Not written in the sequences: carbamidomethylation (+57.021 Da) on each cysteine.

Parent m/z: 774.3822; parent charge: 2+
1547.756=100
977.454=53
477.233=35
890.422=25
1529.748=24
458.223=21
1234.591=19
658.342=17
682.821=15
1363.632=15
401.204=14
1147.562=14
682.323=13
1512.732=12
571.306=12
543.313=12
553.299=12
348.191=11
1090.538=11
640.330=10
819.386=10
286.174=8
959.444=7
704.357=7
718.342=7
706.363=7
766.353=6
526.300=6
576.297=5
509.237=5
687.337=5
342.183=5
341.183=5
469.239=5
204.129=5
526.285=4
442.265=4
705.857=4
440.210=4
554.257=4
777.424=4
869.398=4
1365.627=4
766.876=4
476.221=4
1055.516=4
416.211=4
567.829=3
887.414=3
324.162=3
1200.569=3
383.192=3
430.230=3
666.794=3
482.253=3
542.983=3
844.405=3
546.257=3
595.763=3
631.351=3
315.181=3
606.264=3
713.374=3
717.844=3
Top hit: LAESGLSADQVEGSGK (0.99)
Elemental formula: C63H106N18O27; Calculated mass: 1546.7475 Da; Explained intensity: 74%; Bond coverage: 12 of 15; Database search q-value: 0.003; Organism: Brucella abortus; Specificity: one end was not made by the enzyme; Order not fixed by the main ion series: G13-K16
Assignments: a3 286.174, y4 348.191, b4-H2O 383.192, b4 401.204, a5 430.230, b5-H2O 440.210, b5 458.223, y5 477.233, a6 543.313, b6-H2O 553.299, b6 571.306, y6 576.297, b7-H2O 640.330, b7 658.342, y14²⁺ 682.323, y14²⁺ iso1 682.821, y7-NH3 687.337, y7 704.357, y15²⁺ 717.844, y8 819.386, b9 844.405, y9 890.422, y10-H2O 959.444, y10 977.454, y11 1090.538, y12 1147.562, b12 1200.569, y13 1234.591, y14 1363.632, precursor 1547.756

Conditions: The specimen is from Brucella abortus. Sample conditions: material: cell lysate; extract: Strep-tag affinity pull-down of MpcA (MagStrep XT beads). Digestion was done with trypsin. Analysis was carried out on timsTOF Pro.